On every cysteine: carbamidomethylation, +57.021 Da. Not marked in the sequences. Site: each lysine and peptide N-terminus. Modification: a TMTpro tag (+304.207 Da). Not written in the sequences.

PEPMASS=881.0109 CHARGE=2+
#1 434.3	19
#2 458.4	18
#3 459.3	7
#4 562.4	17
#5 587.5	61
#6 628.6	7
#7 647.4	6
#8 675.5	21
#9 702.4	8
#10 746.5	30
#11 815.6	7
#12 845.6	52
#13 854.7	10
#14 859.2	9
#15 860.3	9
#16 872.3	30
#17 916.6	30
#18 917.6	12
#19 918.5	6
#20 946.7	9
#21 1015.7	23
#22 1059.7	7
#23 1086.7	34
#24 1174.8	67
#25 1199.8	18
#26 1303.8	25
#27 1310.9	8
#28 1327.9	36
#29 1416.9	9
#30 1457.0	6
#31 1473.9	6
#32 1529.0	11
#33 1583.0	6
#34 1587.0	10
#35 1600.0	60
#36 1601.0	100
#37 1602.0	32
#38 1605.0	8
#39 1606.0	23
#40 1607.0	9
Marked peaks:
  434.3 b1
  458.4 y4
  459.3 y4 13C
  562.4 b2
  587.5 y5
  647.4 a3
  675.5 b3
  702.4 y6
  746.5 b4
  815.6 y7
  845.6 b5
  872.3 prec-H2O++
  916.6 y8
  917.6 y8 13C
  946.7 b6
  1015.7 y9
  1059.7 b7
  1086.7 y10
  1174.8 b8
  1199.8 y11
  1303.8 b9
  1310.9 y12-NH3
  1327.9 y12
  1416.9 b10
  1457.0 b11-NH3
  1473.9 b11
  1587.0 b12
Hits: {"EQLAVTLDEIGIR": "confident, 99%"}
Share of listed intensity explained: 67% | Bonds covered: 12 of 12 | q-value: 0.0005 | Protein: DUF3618 domain-containing protein (DEJ46_25135, A0A5P2AWT9) | Location: 19-31 | Residues the ladder does not order: none

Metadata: Sample origin: Streptomyces venezuelae. Sample conditions: strain: NRRL B-65442; material: mycelium from agar colonies; time: 5 days; mixed channels: wild type and mtrA deletion, each on MYM agar and R2YE agar; genome: NZ_CP018074.1. Peptides were produced with trypsin as the protease. The instrument in this experiment was Orbitrap Eclipse; ions were fragmented by CID. Expect fragment mass errors of up to 0.5 m/z.